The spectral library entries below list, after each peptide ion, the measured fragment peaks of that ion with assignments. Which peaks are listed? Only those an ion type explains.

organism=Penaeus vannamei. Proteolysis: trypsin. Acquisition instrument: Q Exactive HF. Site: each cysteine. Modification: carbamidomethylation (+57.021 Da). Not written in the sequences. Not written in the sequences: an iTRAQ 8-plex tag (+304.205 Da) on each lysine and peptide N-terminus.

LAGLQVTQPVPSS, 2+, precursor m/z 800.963
290.134=100 [y3],
305.207=28 [whole tag],
418.292=46 [b1],
489.329=19 [b2],
546.350=15 [b3],
659.434=18 [b4],
787.496=37 [b5],
1115.661=15 [b8]
Assignment confidence: 99%